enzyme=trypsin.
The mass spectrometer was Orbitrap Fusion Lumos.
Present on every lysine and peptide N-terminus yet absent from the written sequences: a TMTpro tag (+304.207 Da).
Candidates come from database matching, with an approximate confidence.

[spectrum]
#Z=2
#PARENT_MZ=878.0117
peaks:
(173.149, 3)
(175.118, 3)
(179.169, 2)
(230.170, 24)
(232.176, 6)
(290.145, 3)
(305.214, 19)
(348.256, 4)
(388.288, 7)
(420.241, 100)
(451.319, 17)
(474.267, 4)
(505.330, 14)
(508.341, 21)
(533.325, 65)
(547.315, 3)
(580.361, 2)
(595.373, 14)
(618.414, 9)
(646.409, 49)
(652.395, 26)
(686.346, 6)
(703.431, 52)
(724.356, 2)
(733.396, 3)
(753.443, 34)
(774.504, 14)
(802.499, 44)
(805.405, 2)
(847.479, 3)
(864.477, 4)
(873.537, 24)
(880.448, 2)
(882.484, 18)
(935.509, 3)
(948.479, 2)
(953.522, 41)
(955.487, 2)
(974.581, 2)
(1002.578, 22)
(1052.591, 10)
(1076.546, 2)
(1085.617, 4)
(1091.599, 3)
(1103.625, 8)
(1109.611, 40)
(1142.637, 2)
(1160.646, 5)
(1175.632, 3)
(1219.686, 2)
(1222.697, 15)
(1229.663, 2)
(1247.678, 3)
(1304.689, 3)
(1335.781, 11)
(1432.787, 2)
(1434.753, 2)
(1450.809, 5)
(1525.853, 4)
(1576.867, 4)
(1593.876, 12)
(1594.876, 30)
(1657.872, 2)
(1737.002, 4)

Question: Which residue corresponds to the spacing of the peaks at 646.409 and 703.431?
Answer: The residue matching the gap of 57.022 is glycine (G), residue mass 57.021.

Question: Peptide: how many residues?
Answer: Residue count: 12.

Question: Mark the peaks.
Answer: 451.319 [y1 +K], 508.341 [y2 +G], 595.373 [y3 +S], 652.395 [y4 +G], 753.443 [y5 +T], 882.484 [y6 +E], 953.522 [y7 +A], 1052.591 [y8 +V], 1109.611 [y9 +G], 1222.697 [y10 +I], 1335.781 [y11 +I], 420.241 [b1 +D], 533.325 [b2 +I], 646.409 [b3 +I], 703.431 [b4 +G], 802.499 [b5 +V], 873.537 [b6 +A], 1002.578 [b7 +E], 1103.625 [b8 +T], 1160.646 [b9 +G], 1247.678 [b10 +S], 1304.689 [b11 +G], 864.477 [y6-H2O], 935.509 [y7-H2O], 1091.599 [y9-H2O], 1085.617 [b8-H2O], 1142.637 [b9-H2O], 1229.663 [b10-H2O], 505.330 [a2], 618.414 [a3], 774.504 [a5], 974.581 [a7], 1219.686 [a10], 305.214 [whole tag]

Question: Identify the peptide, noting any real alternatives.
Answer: DIIGVAETGSGK - 0.99